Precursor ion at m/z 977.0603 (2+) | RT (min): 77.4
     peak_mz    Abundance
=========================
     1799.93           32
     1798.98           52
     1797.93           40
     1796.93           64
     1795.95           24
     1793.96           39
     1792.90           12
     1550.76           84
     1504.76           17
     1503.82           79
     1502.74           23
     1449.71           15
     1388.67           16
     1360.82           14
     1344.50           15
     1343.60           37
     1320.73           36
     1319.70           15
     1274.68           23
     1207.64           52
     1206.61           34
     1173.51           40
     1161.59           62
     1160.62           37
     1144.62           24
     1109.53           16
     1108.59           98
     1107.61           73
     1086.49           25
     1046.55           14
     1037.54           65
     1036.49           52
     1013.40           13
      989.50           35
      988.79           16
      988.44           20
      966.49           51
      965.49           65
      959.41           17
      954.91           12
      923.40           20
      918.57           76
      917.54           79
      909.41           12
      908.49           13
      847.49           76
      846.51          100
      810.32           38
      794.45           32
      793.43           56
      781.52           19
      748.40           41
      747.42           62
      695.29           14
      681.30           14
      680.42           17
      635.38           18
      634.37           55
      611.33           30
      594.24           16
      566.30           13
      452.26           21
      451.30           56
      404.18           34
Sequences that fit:
1. (tmtpro)-VTELVAAGDLNDK(tmtpro): almost certain
Chemical formula: C73[13C]14H147N17[15N]4O28; Error: -0.8 ppm; Intensity explained: 39%; Cleavages seen: 11 of 12; Source protein: Aspartyl/glutamyl-tRNA(Asn/Gln) amidotransferase subunit B (gatB, A0A291QGN3); Residues: 399-411; Observed mass: 1952.106 Da
Fragment assignments: y(1) 451.30; y(2) 566.30; y(3) 680.42; y(4) 793.43; y(5) 908.49; y(6) 965.49; y(7) 1036.49; y(8) 1107.61; y(9) 1206.61; y(10) 1319.70; b(1) 404.18; b(3) 634.37; b(4) 747.42; b(5) 846.51; b(6) 917.54; b(7) 988.44; b(9) 1160.62; b(12) 1502.74; y(1) isotope 452.26; b(3) isotope 635.38; y(4) isotope 794.45; y(6) isotope 966.49

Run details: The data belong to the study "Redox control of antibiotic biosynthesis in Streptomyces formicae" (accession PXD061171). Taxonomy: Streptomyces formicae. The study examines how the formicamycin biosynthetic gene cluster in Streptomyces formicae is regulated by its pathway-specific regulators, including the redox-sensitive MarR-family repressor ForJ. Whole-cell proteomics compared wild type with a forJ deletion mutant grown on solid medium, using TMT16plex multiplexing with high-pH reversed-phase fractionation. Biomass from SFM agar (5 days, cellophane) lysed in SDS, chloroform/methanol precipitation, trypsin digestion in SDC, TMT16plex labelling, pooled, high-pH reversed-phase fractionation, LC-MS/MS on Orbitrap Eclipse. Sample details: material: whole-cell biomass; medium: SFM agar; time: 5 days growth. The protease used was trypsin. Measured on Orbitrap Eclipse (CID). Fragment tolerance: 0.5 m/z.